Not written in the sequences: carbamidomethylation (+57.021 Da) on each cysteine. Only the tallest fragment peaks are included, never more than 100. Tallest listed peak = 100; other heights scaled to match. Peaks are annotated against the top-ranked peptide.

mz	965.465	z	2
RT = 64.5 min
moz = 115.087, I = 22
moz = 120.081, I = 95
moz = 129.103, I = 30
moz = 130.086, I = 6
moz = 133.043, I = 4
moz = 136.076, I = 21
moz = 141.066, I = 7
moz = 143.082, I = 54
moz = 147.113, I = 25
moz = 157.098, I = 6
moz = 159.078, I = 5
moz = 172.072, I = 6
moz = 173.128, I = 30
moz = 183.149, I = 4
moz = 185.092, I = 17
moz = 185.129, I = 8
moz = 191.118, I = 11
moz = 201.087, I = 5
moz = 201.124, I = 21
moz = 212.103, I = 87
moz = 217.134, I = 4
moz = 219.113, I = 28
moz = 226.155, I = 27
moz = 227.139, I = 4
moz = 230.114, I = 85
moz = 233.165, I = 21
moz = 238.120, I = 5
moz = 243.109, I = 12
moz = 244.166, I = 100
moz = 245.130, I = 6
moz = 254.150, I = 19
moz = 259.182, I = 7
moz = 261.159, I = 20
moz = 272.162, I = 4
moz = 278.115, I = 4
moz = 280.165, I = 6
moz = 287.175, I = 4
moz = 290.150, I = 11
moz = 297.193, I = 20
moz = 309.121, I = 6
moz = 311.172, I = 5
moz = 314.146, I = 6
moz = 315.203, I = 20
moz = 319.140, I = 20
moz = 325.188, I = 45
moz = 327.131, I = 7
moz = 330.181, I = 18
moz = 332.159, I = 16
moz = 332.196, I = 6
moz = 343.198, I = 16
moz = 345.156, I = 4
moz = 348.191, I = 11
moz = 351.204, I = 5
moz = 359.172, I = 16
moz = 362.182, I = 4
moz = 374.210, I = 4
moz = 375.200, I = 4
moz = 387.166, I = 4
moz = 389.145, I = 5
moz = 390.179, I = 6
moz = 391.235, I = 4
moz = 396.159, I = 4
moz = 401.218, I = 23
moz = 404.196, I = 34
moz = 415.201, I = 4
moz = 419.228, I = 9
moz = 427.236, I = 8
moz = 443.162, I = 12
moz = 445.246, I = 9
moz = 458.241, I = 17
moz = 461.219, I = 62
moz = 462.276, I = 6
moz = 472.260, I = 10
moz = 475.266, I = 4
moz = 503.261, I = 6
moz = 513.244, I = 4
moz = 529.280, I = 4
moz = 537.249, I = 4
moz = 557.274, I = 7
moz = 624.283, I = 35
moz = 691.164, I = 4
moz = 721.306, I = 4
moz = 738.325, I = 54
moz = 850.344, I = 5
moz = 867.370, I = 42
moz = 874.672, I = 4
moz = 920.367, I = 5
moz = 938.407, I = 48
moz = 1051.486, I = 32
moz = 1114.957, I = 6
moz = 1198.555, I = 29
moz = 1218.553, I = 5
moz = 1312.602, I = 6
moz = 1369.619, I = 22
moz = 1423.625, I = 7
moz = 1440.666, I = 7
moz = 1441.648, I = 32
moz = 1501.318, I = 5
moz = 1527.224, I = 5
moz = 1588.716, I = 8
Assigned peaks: {"147.113": "y1 +K", "244.166": "y2 +P", "404.196": "y3 +C", "461.219": "y4 +G", "624.283": "y5 +Y", "738.325": "y6 +N", "867.370": "y7 +E", "938.407": "y8 +A", "1051.486": "y9 +L", "1198.555": "y10 +F", "1312.602": "y11 +N", "1369.619": "y12 +G", "1440.666": "y13 +A", "143.082": "b2 +AA", "230.114": "b3 +S", "343.198": "b4 +L", "129.103": "y1-H2O", "130.086": "y1-NH3", "226.155": "y2-H2O", "227.139": "y2-NH3", "387.166": "y3-NH3", "721.306": "y6-NH3", "850.344": "y7-NH3", "1423.625": "y13-NH3", "212.103": "b3-H2O", "325.188": "b4-H2O", "472.260": "b5-H2O", "115.087": "a2", "315.203": "a4", "141.066": "int. AS-H2O", "159.078": "int. AS", "172.072": "int. GN", "173.128": "int. SL-CO", "185.129": "int. LA", "191.118": "int. FA-CO", "201.087": "int. AE", "201.124": "int. SL", "219.113": "int. FA", "233.165": "int. LF-CO", "243.109": "int. AGN", "254.150": "int. ASL-H2O", "261.159": "int. LF", "272.162": "int. ASL", "278.115": "int. NY", "319.140": "int. GNF", "330.181": "int. SLF-H2O", "332.196": "int. LFA", "348.191": "int. SLF", "390.179": "int. FAGN", "419.228": "int. ASLF", "120.081": "Imm-F", "133.043": "Imm-C(cam)", "136.076": "Imm-Y"}
Sequence: AASLFAGNFLAENYGCPK
Est. probability: 0.99
Backbone bonds with an ion: 16 of 17
From protein: Electron transport complex, RnfABCDGE type, G subunit (rnfG, A0A0B7GRV7)
Residues: 171-188
Measured neutral mass: 1928.915 Da
Order taken from the database: none

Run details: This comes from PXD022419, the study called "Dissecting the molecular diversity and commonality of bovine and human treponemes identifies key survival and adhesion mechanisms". The proteins underwent trypsin digestion. Analysis was carried out on Q Exactive.